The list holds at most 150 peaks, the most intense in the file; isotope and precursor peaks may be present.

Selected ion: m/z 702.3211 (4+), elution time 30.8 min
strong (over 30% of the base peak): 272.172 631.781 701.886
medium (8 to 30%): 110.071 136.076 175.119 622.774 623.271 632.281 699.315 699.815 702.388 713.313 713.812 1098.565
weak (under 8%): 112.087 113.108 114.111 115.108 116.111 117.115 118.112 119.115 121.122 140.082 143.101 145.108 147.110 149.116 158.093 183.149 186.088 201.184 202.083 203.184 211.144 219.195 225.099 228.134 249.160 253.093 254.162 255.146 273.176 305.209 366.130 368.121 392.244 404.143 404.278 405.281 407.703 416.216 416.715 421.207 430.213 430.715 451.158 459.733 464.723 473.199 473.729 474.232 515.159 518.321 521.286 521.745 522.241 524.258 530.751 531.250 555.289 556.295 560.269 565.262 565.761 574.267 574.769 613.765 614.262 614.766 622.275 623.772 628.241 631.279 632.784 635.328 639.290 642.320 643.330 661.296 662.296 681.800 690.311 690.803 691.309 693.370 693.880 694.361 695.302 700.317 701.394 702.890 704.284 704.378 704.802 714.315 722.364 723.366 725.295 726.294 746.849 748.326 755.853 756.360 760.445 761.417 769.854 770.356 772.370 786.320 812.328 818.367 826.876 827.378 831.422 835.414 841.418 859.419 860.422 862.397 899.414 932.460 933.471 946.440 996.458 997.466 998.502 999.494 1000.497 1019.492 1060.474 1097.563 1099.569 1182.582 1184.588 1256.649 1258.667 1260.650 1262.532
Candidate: (itraq8)-SENSHSNSDYINASPIM(ox)DHDPR
Confidence: secure
Modified residues: an iTRAQ 8-plex tag on the N-terminus and oxidation on M17; Precursor mass error: -0.5 ppm; Protein: Receptor-type tyrosine-protein phosphatase N2 (Ptprn2, Q63475); Protein positions: 780-801; Order taken from the database: H19-D20
Assignments:
175.119 y1 +R
272.172 y2 +P
524.258 y4 +HD
639.290 y5 +D
786.320 y6 +M(ox)
899.414 y7 +I
996.458 y8 +P
392.244 b1 +(itraq8)-S
521.286 b2 +E
635.328 b3 +N
722.364 b4 +S
859.419 b5 +H
430.213 b5(2+)
473.729 b6(2+) +S
530.751 b7(2+) +N
574.267 b8(2+) +S
631.781 b9(2+) +D
713.313 b10(2+) +Y
769.854 b11(2+) +I
826.876 b12(2+) +N
862.397 b13(2+) +A
158.093 y1-NH3
254.162 y2-H2O
255.146 y2-NH3
835.414 y7-CH4SO
932.460 y8-CH4SO
1019.492 y9-CH4SO
841.418 b5-H2O
421.207 b5-H2O(2+)
464.723 b6-H2O(2+)
521.745 b7-H2O(2+)
565.262 b8-H2O(2+)
622.774 b9-H2O(2+)
704.802 b10-NH3(2+)
818.367 b12-NH3(2+)
694.361 a4
831.422 a5
183.149 internal PI-CO
186.088 internal NA
202.083 internal NS
211.144 internal PI
225.099 internal SH
228.134 internal IN
253.093 internal DH
366.130 internal SDY
368.121 internal DHD
404.143 internal SNSD
473.199 internal PIM(ox)D
515.159 internal M(ox)DHD
725.295 internal PIM(ox)DHD
110.071 immonium H
112.087 immonium R-NH3
136.076 immonium Y
305.209 cleaved tag
113.108 reporter
114.111 reporter
115.108 reporter
116.111 reporter
117.115 reporter
118.112 reporter
119.115 reporter
121.122 reporter
273.176 y2 isotope
430.715 b5(2+) isotope
474.232 b6(2+) isotope
522.241 b7-H2O(2+) isotope
531.250 b7(2+) isotope
565.761 b8-H2O(2+) isotope
574.769 b8(2+) isotope
623.271 b9-H2O(2+) isotope
623.772 b9-H2O(2+) 2nd isotope
632.281 b9(2+) isotope
632.784 b9(2+) 2nd isotope
713.812 b10(2+) isotope
714.315 b10(2+) 2nd isotope
723.366 b4 isotope
726.294 internal PIM(ox)DHD isotope
770.356 b11(2+) isotope
827.378 b12(2+) isotope
860.422 b5 isotope
933.471 y8-CH4SO isotope
997.466 y8 isotope
Likely co-fragmented peptide: (itraq8)-VNLESPGPER, charge 2, m/z 701.38; its peaks: b2 518.321, y5 555.289, y6 642.320, b4 760.445, y9 998.502

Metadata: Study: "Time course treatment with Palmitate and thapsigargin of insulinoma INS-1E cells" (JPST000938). In terms of species, the sample is from Rattus rattus. Sample details: material: INS-1E insulinoma cells; strain: INS-1E. The peptides come from proteins digested with trypsin. Mass spectrometer LTQ Orbitrap Velos, fragmentation HCD.